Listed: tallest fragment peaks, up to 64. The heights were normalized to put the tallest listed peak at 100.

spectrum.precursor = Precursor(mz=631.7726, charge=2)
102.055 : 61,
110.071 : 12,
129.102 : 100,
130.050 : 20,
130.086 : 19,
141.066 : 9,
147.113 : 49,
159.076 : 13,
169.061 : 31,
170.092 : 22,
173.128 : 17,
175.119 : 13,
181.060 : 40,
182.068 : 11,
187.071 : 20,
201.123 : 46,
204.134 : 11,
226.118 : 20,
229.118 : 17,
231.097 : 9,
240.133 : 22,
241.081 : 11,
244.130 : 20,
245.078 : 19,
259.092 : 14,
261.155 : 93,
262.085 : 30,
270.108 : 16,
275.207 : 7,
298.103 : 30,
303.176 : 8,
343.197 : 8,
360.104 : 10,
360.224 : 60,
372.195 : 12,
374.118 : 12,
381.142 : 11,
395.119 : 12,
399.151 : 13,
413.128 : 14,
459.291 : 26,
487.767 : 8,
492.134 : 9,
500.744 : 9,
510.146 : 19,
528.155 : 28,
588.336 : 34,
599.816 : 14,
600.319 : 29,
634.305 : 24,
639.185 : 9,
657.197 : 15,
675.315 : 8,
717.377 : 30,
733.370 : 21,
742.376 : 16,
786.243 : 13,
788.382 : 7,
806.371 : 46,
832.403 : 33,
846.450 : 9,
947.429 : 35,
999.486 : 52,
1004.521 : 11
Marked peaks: 147.11 is y1 +K; 261.16 is y2 +N; 360.22 is y3 +V; 459.29 is y4 +V; 588.34 is y5 +E; 717.38 is y6 +E; 832.40 is y7 +D; 947.43 is y8 +D; 187.07 is b2 +EG; 129.10 is y1-18; 130.09 is y1-17; 244.13 is y2-17; 343.20 is y3-17; 169.06 is b2-18; 298.10 is b3-18; 413.13 is b4-18; 528.16 is b5-18; 657.20 is b6-18; 786.24 is b7-18; 102.06 is a1; 159.08 is a2; 201.12 is internal EV-28; 229.12 is internal EV; 231.10 is internal EE-28; 241.08 is internal EE-18; 245.08 is internal ED; 259.09 is internal EE; 360.10 is internal EDD; 374.12 is internal DEE
ID: EGEDDEEVVNK
Confidence: firm, 99%
Chemical formula: C50H79N13O25
Calculated mass: 1261.5310 Da
Bonds covered: 9 of 10
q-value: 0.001
Measured neutral mass: 1261.531 Da

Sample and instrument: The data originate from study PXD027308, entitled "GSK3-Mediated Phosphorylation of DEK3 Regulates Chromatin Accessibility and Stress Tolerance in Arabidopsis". This one is from Arabidopsis thaliana. Experimental condition: material: seedling nuclei; time: 10 days old; genotype: DEK3 T313A-GFP (phospho-null); treatment: GFP immunoprecipitation; extract: anti-GFP pull-down of cross-linked nuclear extract. Protease: trypsin. Tandem mass spectra were obtained on Q Exactive by means of HCD fragmentation.